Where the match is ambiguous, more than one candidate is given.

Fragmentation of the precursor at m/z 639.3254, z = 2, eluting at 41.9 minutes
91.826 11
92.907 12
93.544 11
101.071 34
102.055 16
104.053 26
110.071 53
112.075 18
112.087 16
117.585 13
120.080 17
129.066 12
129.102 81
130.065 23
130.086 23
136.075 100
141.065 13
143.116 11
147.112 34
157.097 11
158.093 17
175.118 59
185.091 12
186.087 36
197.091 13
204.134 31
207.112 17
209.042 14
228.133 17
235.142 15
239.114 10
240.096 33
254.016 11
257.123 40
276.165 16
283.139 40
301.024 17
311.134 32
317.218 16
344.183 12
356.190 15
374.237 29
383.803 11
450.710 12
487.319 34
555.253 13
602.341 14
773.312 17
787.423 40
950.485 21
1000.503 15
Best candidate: QGAAYGGADIGLGK, probability 0.99
Mods: none | Molecular formula: C55H88N16O19 | Precursor mass error: -3.8 ppm | Cleavages seen: 10 of 13 | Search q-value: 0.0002 | Source protein: Arginine--tRNA ligase (argS, A0A0K2GGE3) | Residues: 115-128 | Species: Nitrospira moscoviensis | Measured neutral mass: 1276.636 Da
Fragment annotation:
101.071,a1
129.066,internal GA
129.102,y1-H2O
130.086,y1-NH3
136.075,imm(Y)
147.112,y1
158.093,a2
186.087,b2
204.134,y2
228.133,internal GLG
239.114,b3-H2O
240.096,b3-NH3
257.123,b3
311.134,b4-NH3
317.218,y3
374.237,y4
487.319,y5
602.341,y6
773.312,b9-H2O
787.423,y9
950.485,y10

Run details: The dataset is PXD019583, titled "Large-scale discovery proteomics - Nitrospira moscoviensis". This sample is of Nitrospira moscoviensis origin. Sample conditions: run type: fraction series; strain: M-1; genome: NZ_CP011801.1; material: cells; medium: NOB mineral salts medium with nitrite; setting: membrane bioreactor, steady state; extract: soluble protein fraction, high pH reversed-phase fractionated; fraction: high pH fraction 3. The proteins underwent trypsin digestion. Acquisition instrument: Q Exactive.